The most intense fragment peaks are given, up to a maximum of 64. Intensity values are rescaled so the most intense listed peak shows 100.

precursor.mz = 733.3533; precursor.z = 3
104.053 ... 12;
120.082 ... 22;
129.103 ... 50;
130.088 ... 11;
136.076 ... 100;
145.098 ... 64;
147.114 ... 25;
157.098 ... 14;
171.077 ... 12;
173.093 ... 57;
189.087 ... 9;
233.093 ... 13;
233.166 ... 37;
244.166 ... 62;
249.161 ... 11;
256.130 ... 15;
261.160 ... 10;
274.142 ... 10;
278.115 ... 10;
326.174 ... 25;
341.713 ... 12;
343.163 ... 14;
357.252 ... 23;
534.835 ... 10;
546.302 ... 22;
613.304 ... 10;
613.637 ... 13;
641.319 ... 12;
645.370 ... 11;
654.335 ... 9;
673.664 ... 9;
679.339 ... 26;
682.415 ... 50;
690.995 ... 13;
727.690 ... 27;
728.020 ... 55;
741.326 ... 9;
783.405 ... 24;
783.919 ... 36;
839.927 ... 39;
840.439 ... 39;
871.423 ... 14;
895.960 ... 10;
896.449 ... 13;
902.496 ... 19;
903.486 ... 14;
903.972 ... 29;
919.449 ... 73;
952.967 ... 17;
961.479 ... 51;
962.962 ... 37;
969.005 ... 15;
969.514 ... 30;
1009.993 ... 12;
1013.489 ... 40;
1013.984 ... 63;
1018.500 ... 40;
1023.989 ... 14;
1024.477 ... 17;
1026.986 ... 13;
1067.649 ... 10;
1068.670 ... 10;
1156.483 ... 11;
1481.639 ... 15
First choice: TATSPYGRDESMGYPLDLPK
Confidence: 0.90
Monoisotopic mass: 2197.0361 Da
Intensity explained: 54%
Cleavages seen: 8 of 19
Order not fixed by the main ion series: T1-A2, P5-M12, G13-Y14, P15-D17
Matched peaks: {"y1": 147.114, "y2": 244.166, "y3": 357.252, "y6": 682.415, "y6²⁺": 341.713, "y8": 902.496, "y16²⁺": 919.449, "y17²⁺": 962.962, "y18²⁺": 1013.489, "b2": 173.093, "b3": 274.142, "y1-H2O": 129.103, "y1-NH3": 130.088, "b3-H2O": 256.130, "b4-H2O": 343.163, "a2": 145.098, "precursor-NH3³⁺": 727.690, "internal-TS-H2O": 171.077, "internal-TS": 189.087, "internal-PLD": 326.174, "Imm-M": 104.053, "Imm-Y": 136.076, "precursor-NH3³⁺ M+1": 728.020, "y18²⁺ M+1": 1013.984}

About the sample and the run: Sample: Acididesulfobacillus acetoxydans. Conditions of this sample: strain: DSM 29876; material: cells; medium: anoxic basal medium with glycerol and yeast extract; time: mid-exponential phase; treatment: nitrate as electron acceptor (20 mM nitrate). For digestion, trypsin was used. Fragmentation by HCD; spectra measured on Orbitrap Exploris 480.